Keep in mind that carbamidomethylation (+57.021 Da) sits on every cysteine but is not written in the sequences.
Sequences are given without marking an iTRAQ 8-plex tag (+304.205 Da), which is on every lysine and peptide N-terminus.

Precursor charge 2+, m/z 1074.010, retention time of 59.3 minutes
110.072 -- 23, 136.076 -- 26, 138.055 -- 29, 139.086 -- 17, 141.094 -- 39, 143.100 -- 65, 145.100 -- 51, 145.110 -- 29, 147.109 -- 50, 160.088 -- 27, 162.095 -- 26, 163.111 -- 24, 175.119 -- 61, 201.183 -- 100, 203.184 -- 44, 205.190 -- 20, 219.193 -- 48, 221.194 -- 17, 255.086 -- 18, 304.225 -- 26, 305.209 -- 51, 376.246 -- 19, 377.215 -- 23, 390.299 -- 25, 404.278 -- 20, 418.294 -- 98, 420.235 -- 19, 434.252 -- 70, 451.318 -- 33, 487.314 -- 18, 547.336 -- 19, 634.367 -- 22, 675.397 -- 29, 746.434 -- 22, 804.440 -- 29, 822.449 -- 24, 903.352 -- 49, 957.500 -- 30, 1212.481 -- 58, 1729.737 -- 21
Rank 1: ISETSLPPDM[+31.9898]YECLR
Chance of being right: 35%
Neutral mass: 2146.005 Da
Peaks accounted for: 136.076 imm(Y), 175.119 y1+, 305.209 intact tag, 390.299 a1+, 418.294 b1+, 487.314 b2-H2O+, 634.367 b3+, 804.440 b5-H2O+, 822.449 b5+, 903.352 y6+, 1212.481 y9+, 1729.737 y14+

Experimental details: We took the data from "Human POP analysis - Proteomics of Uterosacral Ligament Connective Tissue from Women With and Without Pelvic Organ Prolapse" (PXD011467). Organism(s): Homo sapiens. The study looks for proteins that differ in uterosacral ligament connective tissue between women with pelvic organ prolapse and control women. Tissue from four prolapse patients and four controls was labelled with iTRAQ, and the labelled samples were pooled and analysed together; candidates were checked by western blot. Experimental condition: material: uterosacral ligament connective tissue. Proteins were proteolysed with trypsin. Acquisition was done on Q Exactive.